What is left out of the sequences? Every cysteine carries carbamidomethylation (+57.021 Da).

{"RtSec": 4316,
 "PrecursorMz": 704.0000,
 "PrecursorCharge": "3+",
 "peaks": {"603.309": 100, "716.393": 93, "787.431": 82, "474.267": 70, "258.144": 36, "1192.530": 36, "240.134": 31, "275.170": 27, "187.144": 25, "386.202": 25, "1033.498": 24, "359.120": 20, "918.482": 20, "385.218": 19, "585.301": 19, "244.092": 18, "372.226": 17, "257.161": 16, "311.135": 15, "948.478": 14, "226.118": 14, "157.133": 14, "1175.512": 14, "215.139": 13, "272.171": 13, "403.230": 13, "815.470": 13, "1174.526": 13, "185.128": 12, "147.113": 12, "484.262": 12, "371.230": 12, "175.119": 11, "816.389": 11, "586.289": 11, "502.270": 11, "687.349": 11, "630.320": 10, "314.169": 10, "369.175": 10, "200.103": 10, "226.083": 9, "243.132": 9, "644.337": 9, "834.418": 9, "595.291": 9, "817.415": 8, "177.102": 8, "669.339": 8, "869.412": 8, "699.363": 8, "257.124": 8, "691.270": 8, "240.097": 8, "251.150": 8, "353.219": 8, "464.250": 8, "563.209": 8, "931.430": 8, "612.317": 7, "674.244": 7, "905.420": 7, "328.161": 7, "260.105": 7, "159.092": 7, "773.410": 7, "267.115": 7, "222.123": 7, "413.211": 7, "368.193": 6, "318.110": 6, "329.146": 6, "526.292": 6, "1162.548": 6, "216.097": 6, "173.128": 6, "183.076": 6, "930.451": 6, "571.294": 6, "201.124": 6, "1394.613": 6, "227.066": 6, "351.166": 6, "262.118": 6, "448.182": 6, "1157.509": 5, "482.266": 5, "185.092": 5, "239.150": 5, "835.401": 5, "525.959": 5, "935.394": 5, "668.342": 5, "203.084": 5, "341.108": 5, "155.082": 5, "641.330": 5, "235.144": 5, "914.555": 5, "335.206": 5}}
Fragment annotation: 147.113 (y(1)), 275.170 (y(2)), 403.230 (y(3)), 474.267 (y(4)), 603.309 (y(5)), 716.393 (y(6)), 787.431 (y(7)), 1033.498 (y(9)), 1162.548 (y(10)), 258.144 (b(2)), 371.230 (b(3)), 502.270 (b(4)), 687.349 (b(6)), 834.418 (b(7)), 1192.530 (b(10)), 1394.613 (b(12)), 257.161 (y(2)-H2O), 386.202 (y(3)-NH3), 585.301 (y(5)-H2O), 586.289 (y(5)-NH3), 699.363 (y(6)-NH3), 385.218 (y(7)-H2O++), 240.134 (b(2)-H2O), 353.219 (b(3)-H2O), 484.262 (b(4)-H2O), 612.317 (b(5)-H2O), 669.339 (b(6)-H2O), 930.451 (b(8)-H2O), 931.430 (b(8)-NH3), 1174.526 (b(10)-H2O), 1175.512 (b(10)-NH3), 157.133 (internal AI-CO), 185.128 (internal AI), 200.103 (internal AQ), 203.084 (internal MA), 215.139 (internal IE-CO), 216.097 (internal NE-CO), 226.083 (internal NE-H2O), 243.132 (internal IE), 244.092 (internal NE), 257.124 (internal QQ), 260.105 (internal MQ), 262.118 (internal FN), 311.135 (internal EAQ-H2O), 314.169 (internal AIE), 318.110 (internal DMA), 328.161 (internal AQQ), 329.146 (internal EAQ), 341.108 (internal NED-H2O), 359.120 (internal NED), 448.182 (internal GFNE)
Best hit: EKLMQGFNEDMAIEAQQK (90%)
Molecular formula: C89H144N24O31S2 | Calculated mass: 2108.9871 Da | Precursor error: -4.2 ppm | Neutral mass: 2108.978 Da

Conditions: Organism(s): Homo sapiens. Sample details: material: cultured cells; fraction: HILIC fraction 14. Frag. method: HCD.